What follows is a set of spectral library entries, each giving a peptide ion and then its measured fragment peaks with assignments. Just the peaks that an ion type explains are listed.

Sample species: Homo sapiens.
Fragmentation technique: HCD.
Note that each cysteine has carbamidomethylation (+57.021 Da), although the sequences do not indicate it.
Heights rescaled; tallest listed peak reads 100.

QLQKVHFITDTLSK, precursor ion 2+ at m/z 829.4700
120.081 <8%> (F immonium)
129.103 <37%> (y1-H2O)
130.087 <7%> (y1-NH3)
147.113 <12%> (y1)
216.135 <9%> (y2-H2O)
234.145 <79%> (y2)
347.230 <17%> (y3)
441.258 <12%> (b7 2+)
448.276 <55%> (y4)
498.304 <10%> (b4)
563.309 <12%> (y5)
605.835 <90%> (b10 2+)
647.353 <100%> (b11-H2O 2+)
656.358 <46%> (b11 2+)
664.354 <29%> (y6)
734.430 <17%> (b6)
777.439 <16%> (y7)
820.463 <39%> (precursor-H2O 2+)
820.952 <37%> (precursor-NH3 2+)
924.517 <11%> (y8)
994.588 <18%> (b8)
1210.664 <42%> (b10)
1424.795 <12%> (b12)
Probability correct: 99%

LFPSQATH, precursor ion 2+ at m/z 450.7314
110.072 <9%> (H immonium)
120.081 <79%> (F immonium)
156.077 <36%> (y1)
157.098 <4%> (int(PS-CO))
185.092 <5%> (int(PS))
200.103 <4%> (int(QA))
233.165 <91%> (a2)
257.125 <17%> (y2)
261.160 <9%> (b2)
295.141 <5%> (int(PSQ-H2O))
311.650 <7%> (y6-H2O 2+)
312.145 <4%> (y6-NH3 2+)
313.154 <12%> (int(PSQ))
320.656 <84%> (y6 2+)
328.162 <17%> (y3)
384.188 <8%> (int(PSQA))
439.194 <5%> (y4-NH3)
456.221 <8%> (y4)
485.237 <17%> (int(PSQAT))
543.253 <45%> (y5)
622.300 <15%> (y6-H2O)
640.306 <100%> (y6)
Probability correct: 99%

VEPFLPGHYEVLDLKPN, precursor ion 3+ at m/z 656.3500
110.071 <8%> (H immonium)
120.081 <12%> (F immonium)
133.061 <2%> (y1)
136.076 <6%> (Y immonium)
183.149 <2%> (int(LP-CO))
201.123 <45%> (a2)
211.144 <2%> (int(LP))
213.087 <9%> (y2-NH3)
217.133 <41%> (int(PF-CO))
229.118 <26%> (b2)
230.113 <100%> (y2)
233.164 <5%> (int(FL-CO))
242.186 <7%> (int(LK))
245.128 <56%> (int(PF))
261.160 <2%> (int(FL))
292.139 <7%> (int(PGH))
293.112 <3%> (int(YE))
301.128 <2%> (int(HY))
328.186 <3%> (int(VLD))
342.203 <2%> (int(EVL))
357.212 <3%> (int(DLK))
358.211 <27%> (y3)
405.224 <2%> (int(LPGH))
454.269 <2%> (y4-NH3)
455.203 <4%> (int(PGHY))
455.263 <2%> (int(PFLP))
457.229 <3%> (int(EVLD))
471.294 <15%> (y4)
512.285 <4%> (int(PFLPG))
520.764 <6%> (b9 2+)
580.310 <18%> (y15 3+)
584.243 <9%> (int(PGHYE))
586.321 <11%> (b5)
614.322 <4%> (y10 2+)
634.819 <10%> (b11 2+)
649.347 <10%> (int(PFLPGH))
682.358 <4%> (b12-H2O 2+)
682.850 <4%> (y12-NH3 2+)
683.314 <13%> (int(PGHYEV))
691.357 <39%> (b12 2+)
699.404 <10%> (y6)
739.391 <3%> (y13-NH3 2+)
747.899 <16%> (y13 2+)
798.478 <5%> (y7)
812.425 <3%> (y14-H2O 2+)
821.437 <5%> (y14 2+)
869.960 <7%> (y15 2+)
909.482 <3%> (b16-NH3 2+)
927.511 <6%> (y8)
1040.519 <6%> (b9)
1090.584 <6%> (y9)
1268.631 <12%> (b11)
1284.653 <4%> (y11)
1381.714 <18%> (b12)
Probability correct: 99%

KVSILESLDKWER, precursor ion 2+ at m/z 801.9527
173.129 <13%> (int(SI-CO))
175.120 <26%> (y1)
200.177 <6%> (a2)
201.124 <18%> (int(SI))
210.160 <4%> (b2-H2O)
228.172 <16%> (b2)
304.163 <6%> (y2)
315.202 <8%> (b3)
400.294 <14%> (a4)
410.278 <4%> (b4-H2O)
428.289 <23%> (b4)
490.244 <9%> (y3)
513.377 <15%> (a5)
541.372 <17%> (b5)
588.310 <13%> (y9 2+)
618.339 <71%> (y4)
670.420 <15%> (b6)
688.367 <89%> (y11 2+)
733.364 <24%> (y5)
737.905 <28%> (y12 2+)
792.951 <25%> (precursor-H2O 2+)
793.444 <44%> (precursor-NH3 2+)
846.449 <16%> (y6)
933.483 <74%> (y7)
985.561 <24%> (b9)
1044.521 <6%> (y8-H2O)
1062.526 <81%> (y8)
1175.611 <100%> (y9)
1288.692 <24%> (y10)
1375.730 <71%> (y11)
1474.791 <17%> (y12)
1475.795 <23%> (y12 M+1)
Probability correct: 99%